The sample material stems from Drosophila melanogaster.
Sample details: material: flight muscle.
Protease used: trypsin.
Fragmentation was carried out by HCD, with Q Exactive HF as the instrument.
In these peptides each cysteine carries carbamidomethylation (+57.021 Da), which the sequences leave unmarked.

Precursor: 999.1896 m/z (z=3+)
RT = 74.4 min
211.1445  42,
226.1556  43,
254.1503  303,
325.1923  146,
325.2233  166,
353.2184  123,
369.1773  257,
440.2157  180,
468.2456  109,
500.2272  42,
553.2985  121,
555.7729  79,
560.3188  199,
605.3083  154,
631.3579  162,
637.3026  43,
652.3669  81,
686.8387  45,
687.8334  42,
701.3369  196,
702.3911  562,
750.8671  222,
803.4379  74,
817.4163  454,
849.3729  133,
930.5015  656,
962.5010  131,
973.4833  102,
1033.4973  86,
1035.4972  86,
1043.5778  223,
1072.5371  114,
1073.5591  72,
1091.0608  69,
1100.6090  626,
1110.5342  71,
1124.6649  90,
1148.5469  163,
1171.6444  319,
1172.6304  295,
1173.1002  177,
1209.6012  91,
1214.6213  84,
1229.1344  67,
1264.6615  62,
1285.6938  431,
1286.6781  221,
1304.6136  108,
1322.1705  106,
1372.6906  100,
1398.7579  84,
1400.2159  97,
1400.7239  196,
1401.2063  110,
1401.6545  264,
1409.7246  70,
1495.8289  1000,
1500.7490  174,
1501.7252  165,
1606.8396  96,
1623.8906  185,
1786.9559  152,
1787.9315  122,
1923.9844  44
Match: VPGVDAIYWAHYQPLNAGILDAAGSQLR
Chance of being right: 0.99
Chemical formula: C137H207N37O39 | Theoretical neutral mass: 2994.5352 Da | Precursor error: +3.9 ppm | Matched intensity: 74% | Cleavages seen: 21 of 27 | Species: Drosophila melanogaster | Order not shown by the fragments: V1-P2, W9-A10, G24-R28
Peak assignments: 211.1445 [PL internal], 226.1556 [a3], 254.1503 [b3], 325.2233 [a4], 353.2184 [b4], 369.1773 [PGVD internal], 440.2157 [PGVDA internal], 468.2456 [b5], 500.2272 [AHYQ internal], 553.2985 [PGVDAI internal], 560.3188 [y5], 605.3083 [b11++], 631.3579 [y6], 652.3669 [b7], 686.8387 [b12++], 702.3911 [y7], 750.8671 [b13++], 803.4379 [y16-H2O++], 817.4163 [y8], 930.5015 [y9], 962.5010 [y18++], 1043.5778 [y10], 1072.5371 [b10], 1091.0608 [y20++], 1100.6090 [y11], 1171.6444 [y12], 1209.6012 [b11], 1229.1344 [y22++], 1264.6615 [y23++], 1285.6938 [y13], 1322.1705 [y24++], 1372.6906 [b12], 1398.7579 [y14], 1400.2159 [y26++], 1400.7239 [y26++ isotope], 1495.8289 [y15], 1500.7490 [b13], 1606.8396 [y16-NH3], 1623.8906 [y16], 1786.9559 [y17], 1923.9844 [y18]